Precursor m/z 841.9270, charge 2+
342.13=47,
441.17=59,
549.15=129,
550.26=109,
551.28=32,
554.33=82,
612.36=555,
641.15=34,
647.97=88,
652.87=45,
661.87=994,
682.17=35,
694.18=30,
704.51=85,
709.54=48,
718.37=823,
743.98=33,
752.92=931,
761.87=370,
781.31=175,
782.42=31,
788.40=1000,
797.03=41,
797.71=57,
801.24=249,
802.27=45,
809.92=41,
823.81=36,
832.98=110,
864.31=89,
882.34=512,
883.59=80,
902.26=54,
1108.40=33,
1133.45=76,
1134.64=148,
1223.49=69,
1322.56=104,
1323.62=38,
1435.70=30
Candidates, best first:
1. [+229.1629]-HGEEVTPEDVLSAA (0.99)
Mods: a TMT 6/10/11-plex tag on the N-terminus | Formula: C69[13C]4H116N17[15N]O27 | Matched intensity: 83% | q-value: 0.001 | Precursor neutral mass: 1681.839 Da | Specificity: one end was not made by the enzyme | Stretches of unproven order: H1-E4, P7-E8
Peak annotations:
342.13=47 <none>,
441.17=59 <none>,
549.15=129 <none>,
550.26=109 <none>,
551.28=32 <none>,
554.33=82 <none>,
612.36=555 <b9 2+>,
641.15=34 <none>,
647.97=88 <none>,
652.87=45 <none>,
661.87=994 <b10 2+>,
682.17=35 <b4>,
694.18=30 <none>,
704.51=85 <none>,
709.54=48 <none>,
718.37=823 <b11 2+>,
743.98=33 <none>,
752.92=931 <b12-H2O 2+>,
761.87=370 <b12 2+>,
781.31=175 <b5>,
782.42=31 <b5 isotope>,
788.40=1000 <b13-H2O 2+>,
797.03=41 <none>,
797.71=57 <none>,
801.24=249 <y8>,
802.27=45 <y8 isotope>,
809.92=41 <none>,
823.81=36 <none>,
832.98=110 <p-H2O 2+>,
864.31=89 <b6-H2O>,
882.34=512 <b6>,
883.59=80 <none>,
902.26=54 <y9>,
1108.40=33 <b8>,
1133.45=76 <none>,
1134.64=148 <none>,
1223.49=69 <b9>,
1322.56=104 <b10>,
1323.62=38 <b10 isotope>,
1435.70=30 <b11>

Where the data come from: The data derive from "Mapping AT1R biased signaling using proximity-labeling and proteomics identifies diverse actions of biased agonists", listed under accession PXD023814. The material is from Homo sapiens. Doxycycline-induced AT1R-APEX cells, biotin-phenol/H2O2 labeling, TCA precipitation, streptavidin enrichment, LysC/trypsin on-bead digestion, SL-TMT labeling and pooling, Sep-Pak C18; Orbitrap Fusion / Fusion Lumos LC-MS/MS. Recorded for this sample: material: cells (streptavidin-enriched proximity-labeled proteins); genotype: doxycycline-inducible AT1R-APEX overexpression; extract: biotin-streptavidin enrichment; method: TMT multiplexed labeling, Orbitrap. The protease used was trypsin. Fragmentation used: CID. MS2 resolution: low (0.5 m/z tolerance).